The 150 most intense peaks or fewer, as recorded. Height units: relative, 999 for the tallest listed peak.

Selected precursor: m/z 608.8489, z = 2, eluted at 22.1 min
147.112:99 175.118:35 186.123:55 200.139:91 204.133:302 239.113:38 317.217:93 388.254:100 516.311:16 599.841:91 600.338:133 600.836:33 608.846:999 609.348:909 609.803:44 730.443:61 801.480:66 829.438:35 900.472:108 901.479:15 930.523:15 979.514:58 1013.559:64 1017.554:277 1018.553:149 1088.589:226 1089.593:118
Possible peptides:
1) KASEATLQALGK 99%
Modified residues: none | Chemical formula: C52H93N15O18 | Mass error: +0.8 ppm | Bond coverage: 10 of 11 | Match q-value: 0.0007 | Precursor neutral mass: 1215.683 Da | Order not fixed by the main ion series: T6-L7
Interpreted peaks:
608.85: precursor^2+
609.35: precursor^2+ isotope
204.13: y2
1017.55: y10
1088.59: y11
1018.55: y10 isotope
600.34: precursor-NH3^2+
1089.59: y11 isotope
900.47: b9
388.25: y4
147.11: y1
317.22: y3
200.14: b2
599.84: precursor-H2O^2+
801.48: y8
1013.56: b10
730.44: y7
186.12: y2-H2O
829.44: b8
600.84: precursor-NH3^2+ isotope
516.31: y5
930.52: y9
901.48: b9 isotope

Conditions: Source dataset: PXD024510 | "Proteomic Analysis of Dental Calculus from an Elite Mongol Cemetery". Experimental condition: organism: Homo sapiens; material: dental calculus (archaeological); extract: SP3 protein extraction, trypsin digest. Protease used: trypsin. The instrument used was Q Exactive.